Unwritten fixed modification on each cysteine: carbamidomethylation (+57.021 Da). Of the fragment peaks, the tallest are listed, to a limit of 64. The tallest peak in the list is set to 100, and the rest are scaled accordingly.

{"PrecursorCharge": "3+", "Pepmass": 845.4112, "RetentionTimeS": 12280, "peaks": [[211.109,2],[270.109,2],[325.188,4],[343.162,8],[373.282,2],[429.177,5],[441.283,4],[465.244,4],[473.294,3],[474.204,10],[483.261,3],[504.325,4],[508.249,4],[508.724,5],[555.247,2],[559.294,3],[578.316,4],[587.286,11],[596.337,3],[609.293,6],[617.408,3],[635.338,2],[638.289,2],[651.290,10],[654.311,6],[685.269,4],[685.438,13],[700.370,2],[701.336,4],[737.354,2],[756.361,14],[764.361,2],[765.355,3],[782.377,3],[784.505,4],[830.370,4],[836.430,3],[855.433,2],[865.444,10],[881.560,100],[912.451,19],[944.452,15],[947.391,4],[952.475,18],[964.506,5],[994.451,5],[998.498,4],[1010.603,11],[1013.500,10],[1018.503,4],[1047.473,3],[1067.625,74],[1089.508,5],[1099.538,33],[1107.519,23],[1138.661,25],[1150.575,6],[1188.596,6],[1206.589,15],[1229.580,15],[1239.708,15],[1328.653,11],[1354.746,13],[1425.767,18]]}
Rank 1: IKW(ox)GDAGAEYVVESTGVFTTMEK
Certainty: 35%
Lower-ranked matches: -
What each peak is: 508.249 y4; 609.293 y5; 756.361 y6; 855.433 y7; 912.451 y8; 1013.500 y9; 1229.580 y11; 1328.653 y12; 944.452 b9; 1107.519 b10; 1206.589 b11; 1089.508 b10-H2O; 1188.596 b11-H2O

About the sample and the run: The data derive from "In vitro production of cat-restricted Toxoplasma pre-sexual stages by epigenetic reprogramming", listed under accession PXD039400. Species in the dataset: Homo sapiens and Toxoplasma gondii RH. Infected human fibroblasts were lysed in cell lysis buffer. Proteins were stacked on a NuPAGE gel and digested in-gel with trypsin. NanoLC-MS/MS used a 200 cm µPAC column, a 360-min gradient and a Q Exactive HF. Conditions of this sample: strain: RH AP2XII-1 mAID / AP2XI-2 mAID; material: infected human foreskin fibroblast cells; genotype: AP2XII-1 and AP2XI-2 conditional double knockdown (auxin-inducible degron); treatment: indole-3-acetic acid (AP2 depletion); time: 48 h; medium: DMEM with 10% fetal bovine serum. Digest: trypsin. The instrument in this experiment was Q Exactive HF.